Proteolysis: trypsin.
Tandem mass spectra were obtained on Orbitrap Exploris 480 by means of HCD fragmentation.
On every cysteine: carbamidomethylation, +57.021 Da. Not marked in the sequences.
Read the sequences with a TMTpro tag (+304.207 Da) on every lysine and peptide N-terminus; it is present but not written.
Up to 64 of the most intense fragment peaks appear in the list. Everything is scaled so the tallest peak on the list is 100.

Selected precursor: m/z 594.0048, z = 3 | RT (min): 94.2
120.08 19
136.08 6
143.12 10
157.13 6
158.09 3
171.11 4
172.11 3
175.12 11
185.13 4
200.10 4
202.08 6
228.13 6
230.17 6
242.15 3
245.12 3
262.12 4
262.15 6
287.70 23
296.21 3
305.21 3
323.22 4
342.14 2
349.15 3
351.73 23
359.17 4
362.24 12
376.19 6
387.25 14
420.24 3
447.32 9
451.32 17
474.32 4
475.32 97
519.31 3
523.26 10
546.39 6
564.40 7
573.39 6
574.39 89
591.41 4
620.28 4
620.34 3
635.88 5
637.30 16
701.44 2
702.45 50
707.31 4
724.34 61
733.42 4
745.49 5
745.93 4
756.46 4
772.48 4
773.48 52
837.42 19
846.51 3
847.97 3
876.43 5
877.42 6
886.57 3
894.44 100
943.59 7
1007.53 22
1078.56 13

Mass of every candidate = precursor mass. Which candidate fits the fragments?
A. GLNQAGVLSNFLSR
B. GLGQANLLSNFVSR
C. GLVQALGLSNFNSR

Result: C, GLVQALGLSNFNSR. Matching b and y ions: 4 for A, 4 for B and 17 for C.

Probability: 99%
Peaks accounted for: 120.08: immonium F; 143.12: int(LG-CO); 157.13: int(AL-CO); 158.09: y1-NH3; 171.11: int(LG); 172.11: int(QA-CO); 175.12: y1; 185.13: int(AL); 200.10: int(QA); 202.08: int(SN); 228.13: int(VQ); 242.15: int(ALG); 245.12: y2-NH3; 262.12: int(NF); 262.15: y2; 305.21: cleaved tag; 349.15: int(SNF); 359.17: y3-NH3; 362.24: b1; 376.19: y3; 447.32: a2; 475.32: b2; 523.26: y4; 546.39: a3; 574.39: b3; 620.28: y5-NH3; 637.30: y5; 702.45: b4; 707.31: y6-NH3; 724.34: y6; 745.49: a5; 756.46: b5-NH3; 773.48: b5; 837.42: y7; 876.43: y8-H2O; 877.42: y8-NH3; 886.57: b6; 894.44: y8; 943.59: b7; 1007.53: y9; 1078.56: y10